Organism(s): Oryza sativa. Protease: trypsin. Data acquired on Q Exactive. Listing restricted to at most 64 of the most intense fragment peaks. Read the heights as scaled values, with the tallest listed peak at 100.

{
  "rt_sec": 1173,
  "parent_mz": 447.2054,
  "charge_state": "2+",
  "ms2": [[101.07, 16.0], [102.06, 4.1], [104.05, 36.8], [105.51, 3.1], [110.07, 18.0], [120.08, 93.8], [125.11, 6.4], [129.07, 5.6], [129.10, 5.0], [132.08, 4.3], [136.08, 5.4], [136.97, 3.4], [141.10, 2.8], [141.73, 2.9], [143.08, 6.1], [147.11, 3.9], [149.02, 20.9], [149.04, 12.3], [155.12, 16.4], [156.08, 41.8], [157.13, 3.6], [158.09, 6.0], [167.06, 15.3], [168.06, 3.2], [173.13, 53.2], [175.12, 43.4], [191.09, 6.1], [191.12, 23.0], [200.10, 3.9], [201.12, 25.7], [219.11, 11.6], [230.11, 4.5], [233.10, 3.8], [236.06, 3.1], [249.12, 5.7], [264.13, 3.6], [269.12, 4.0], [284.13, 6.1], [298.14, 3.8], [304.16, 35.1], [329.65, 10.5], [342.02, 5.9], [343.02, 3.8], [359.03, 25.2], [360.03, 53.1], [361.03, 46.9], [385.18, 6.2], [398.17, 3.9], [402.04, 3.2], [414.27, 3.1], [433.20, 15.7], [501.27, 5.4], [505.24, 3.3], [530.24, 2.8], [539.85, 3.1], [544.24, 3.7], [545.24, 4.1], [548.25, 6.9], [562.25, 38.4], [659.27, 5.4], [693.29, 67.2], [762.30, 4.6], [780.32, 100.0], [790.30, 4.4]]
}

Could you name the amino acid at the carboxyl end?
R, that is, arginine.

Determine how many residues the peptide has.
It contains 7 residues.

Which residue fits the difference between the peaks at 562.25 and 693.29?
For a gap of 131.04, the match is methionine (M), with residue mass 131.04.

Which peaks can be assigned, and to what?
175.12 = y1, 304.16 = y2, 433.20 = y3, 562.25 = y4, 693.29 = y5, 780.32 = y6, 201.12 = b2, 158.09 = y1-17, 544.24 = y4-18, 762.30 = y6-18, 173.13 = a2, 102.06 = immonium E, 104.05 = immonium M

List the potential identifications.
1) LSMEEER [0.99]

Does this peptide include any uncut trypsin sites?
None.

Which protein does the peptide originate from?
26S proteasome non-ATPase regulatory subunit 4 homolog (RPN10, O82143), residues 232 to 238.